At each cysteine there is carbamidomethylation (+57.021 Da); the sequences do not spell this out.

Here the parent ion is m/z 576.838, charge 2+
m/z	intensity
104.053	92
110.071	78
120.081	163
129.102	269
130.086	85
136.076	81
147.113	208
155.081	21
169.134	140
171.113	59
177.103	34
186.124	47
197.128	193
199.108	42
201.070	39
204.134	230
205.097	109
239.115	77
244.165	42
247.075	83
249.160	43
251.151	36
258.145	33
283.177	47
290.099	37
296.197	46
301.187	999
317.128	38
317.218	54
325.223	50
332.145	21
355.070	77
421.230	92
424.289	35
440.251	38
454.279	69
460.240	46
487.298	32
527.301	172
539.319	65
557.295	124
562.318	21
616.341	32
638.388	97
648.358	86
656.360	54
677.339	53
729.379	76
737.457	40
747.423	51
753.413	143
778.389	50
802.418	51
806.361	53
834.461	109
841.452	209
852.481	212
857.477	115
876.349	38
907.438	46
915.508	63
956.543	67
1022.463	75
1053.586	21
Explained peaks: 147.113 [y1 +K]; 204.134 [y2 +G]; 301.187 [y3 +P]; 258.145 [y5^2 +VD]; 729.379 [y7 +DV]; 857.477 [y8 +K]; 956.543 [y9 +V]; 1053.586 [y10 +P]; 527.301 [y10^2]; 197.128 [b2 +VP]; 296.197 [b3 +V]; 424.289 [b4 +K]; 539.319 [b5 +D]; 638.388 [b6 +V]; 737.457 [b7 +V]; 852.481 [b8 +D]; 129.102 [y1-18]; 130.086 [y1-17]; 186.124 [y2-18]; 283.177 [y3-18]; 169.134 [a2]; 155.081 [int(PG)]; 325.223 [int(PVK)]; 440.251 [int(PVKD)]
Top candidate: VPVKDVVDPGK (90%)
Modified residues: none | Calculated monoisotopic mass: 1151.6550 Da | Cleavages seen: 10 of 10
Likely co-fragmented peptide: MDETDASSAVK, 2+, precursor 577.26. Ions: 247.075 [b2]; 317.218 [y3]; 562.318 [y6]; 907.438 [y9]; 1022.463 [y10]

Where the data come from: Organism(s): Homo sapiens. Experimental condition: strain: U2OS; material: cells. Protease used: trypsin. Spectrometer: Q Exactive.